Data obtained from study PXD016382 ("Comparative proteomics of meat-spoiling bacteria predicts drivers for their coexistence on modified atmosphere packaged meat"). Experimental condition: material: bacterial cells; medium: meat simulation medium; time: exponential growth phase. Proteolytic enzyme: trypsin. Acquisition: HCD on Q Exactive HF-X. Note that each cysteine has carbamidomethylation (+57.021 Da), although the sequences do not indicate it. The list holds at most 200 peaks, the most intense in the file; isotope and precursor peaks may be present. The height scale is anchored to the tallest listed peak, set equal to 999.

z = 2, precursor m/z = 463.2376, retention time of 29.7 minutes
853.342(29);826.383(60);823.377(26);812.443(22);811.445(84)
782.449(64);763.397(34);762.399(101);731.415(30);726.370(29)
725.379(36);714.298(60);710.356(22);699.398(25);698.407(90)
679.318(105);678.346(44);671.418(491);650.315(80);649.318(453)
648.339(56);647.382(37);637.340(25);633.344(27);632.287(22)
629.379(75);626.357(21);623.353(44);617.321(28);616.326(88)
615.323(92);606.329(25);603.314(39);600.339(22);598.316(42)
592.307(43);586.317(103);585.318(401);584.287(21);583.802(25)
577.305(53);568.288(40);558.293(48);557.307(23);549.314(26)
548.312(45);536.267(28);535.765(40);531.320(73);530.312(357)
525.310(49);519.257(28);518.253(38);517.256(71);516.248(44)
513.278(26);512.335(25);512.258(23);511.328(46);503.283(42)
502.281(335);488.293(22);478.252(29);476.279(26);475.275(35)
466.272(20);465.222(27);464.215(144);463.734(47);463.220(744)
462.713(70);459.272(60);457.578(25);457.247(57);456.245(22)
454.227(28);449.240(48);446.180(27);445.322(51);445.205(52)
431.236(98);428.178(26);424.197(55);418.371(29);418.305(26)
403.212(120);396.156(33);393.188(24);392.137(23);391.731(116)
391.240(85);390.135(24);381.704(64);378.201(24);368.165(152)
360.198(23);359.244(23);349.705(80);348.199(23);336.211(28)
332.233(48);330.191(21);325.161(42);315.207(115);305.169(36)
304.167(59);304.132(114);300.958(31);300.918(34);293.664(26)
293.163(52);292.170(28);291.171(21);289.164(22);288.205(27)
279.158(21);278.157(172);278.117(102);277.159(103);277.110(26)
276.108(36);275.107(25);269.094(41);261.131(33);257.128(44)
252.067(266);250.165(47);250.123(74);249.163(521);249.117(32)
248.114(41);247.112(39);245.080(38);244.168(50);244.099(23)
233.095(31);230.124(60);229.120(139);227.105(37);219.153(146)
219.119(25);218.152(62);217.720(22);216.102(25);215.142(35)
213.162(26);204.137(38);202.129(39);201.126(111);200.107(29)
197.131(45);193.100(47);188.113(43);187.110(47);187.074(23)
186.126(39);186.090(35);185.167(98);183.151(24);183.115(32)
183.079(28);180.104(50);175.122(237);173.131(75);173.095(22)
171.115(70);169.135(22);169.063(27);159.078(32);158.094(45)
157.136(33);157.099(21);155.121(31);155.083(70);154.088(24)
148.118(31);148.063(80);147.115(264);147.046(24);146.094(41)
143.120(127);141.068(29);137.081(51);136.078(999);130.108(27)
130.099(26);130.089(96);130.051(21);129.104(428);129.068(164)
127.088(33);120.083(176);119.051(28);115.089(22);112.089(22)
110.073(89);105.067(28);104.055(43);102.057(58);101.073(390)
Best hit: YLM(+15.99)VNNR (95%)
Mods: oxidation on M3; Matched intensity: 28%; Bond coverage: 6 of 6; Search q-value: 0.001; Precursor neutral mass: 924.461 Da; Order not fixed by the main ion series: none
Matched peaks: 175.122 = y1, 289.164 = y2, 403.212 = y3, 502.281 = y4, 649.318 = y5, 325.161 = y5++, 762.399 = y6, 381.704 = y6++, 277.159 = b2, 424.197 = b3, 158.094 = y1-NH3, 585.318 = y5-CH4SO, 632.287 = y5-NH3, 293.163 = y5-CH4SO++, 698.407 = y6-CH4SO, 349.705 = y6-CH4SO++, 360.198 = b3-CH4SO, 249.163 = a2, 431.236 = parent-CH4SO++, 104.055 = M immonium, 112.089 = R-NH3 immonium, 136.078 = Y immonium, 137.081 = Y immonium isotope, 250.165 = a2 isotope, 293.664 = y5-CH4SO++ isotope, 503.283 = y4 isotope, 586.317 = y5-CH4SO isotope, 763.397 = y6 isotope